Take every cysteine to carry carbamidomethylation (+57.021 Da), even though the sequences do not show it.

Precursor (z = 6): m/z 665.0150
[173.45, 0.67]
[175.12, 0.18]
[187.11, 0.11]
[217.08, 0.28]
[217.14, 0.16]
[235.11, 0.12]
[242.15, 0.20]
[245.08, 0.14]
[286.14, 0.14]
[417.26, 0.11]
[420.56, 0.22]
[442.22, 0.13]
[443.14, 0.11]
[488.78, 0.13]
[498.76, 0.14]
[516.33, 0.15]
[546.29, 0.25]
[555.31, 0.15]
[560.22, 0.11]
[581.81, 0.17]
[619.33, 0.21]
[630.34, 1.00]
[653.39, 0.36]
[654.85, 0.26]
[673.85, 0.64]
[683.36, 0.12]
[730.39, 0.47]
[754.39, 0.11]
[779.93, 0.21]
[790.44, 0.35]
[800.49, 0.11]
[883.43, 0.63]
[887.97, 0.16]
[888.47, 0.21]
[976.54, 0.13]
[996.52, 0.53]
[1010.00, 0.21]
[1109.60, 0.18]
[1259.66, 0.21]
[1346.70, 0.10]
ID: IGHFVEAEILQAIGIDFIDESEVLSPADSVHHVNKR
How sure: near certain
Not ruled out: -
Elemental formula: C178H278N48O56
Precursor mass error: +2.1 ppm
Intensity explained: 87%
Observed mass: 3984.046 Da
Assigned peaks: 175.12 is y1, 417.26 is y3, 516.33 is y4, 653.39 is y5, 790.44 is y6, 976.54 is y8, 488.78 is y8++, 546.29 is y9++, 581.81 is y10++, 1259.66 is y11, 630.34 is y11++, 420.56 is y11+++, 1346.70 is y12, 673.85 is y12++, 730.39 is y13++, 779.93 is y14++, 887.97 is y16++, 1010.00 is y18++, 683.36 is b6, 754.39 is b7, 883.43 is b8, 442.22 is b8++, 996.52 is b9, 498.76 is b9++, 1109.60 is b10, 555.31 is b10++, 619.33 is b11++, 654.85 is b12++, 187.11 is internal SV, 217.08 is internal ES, 242.15 is internal LQ, 245.08 is internal DE, 286.14 is internal GID, 888.47 is y16++ isotope

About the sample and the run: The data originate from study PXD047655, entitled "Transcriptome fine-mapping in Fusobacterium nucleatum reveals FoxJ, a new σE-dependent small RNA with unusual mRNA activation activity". This sample is of Fusobacterium nucleatum subsp. nucleatum ATCC 23726 origin. Sample conditions: strain: ATCC 23726; material: cells; genome: NZ_CP028109.1. Proteolysis: trypsin. Spectra were acquired by HCD fragmentation; the instrument was Orbitrap Fusion.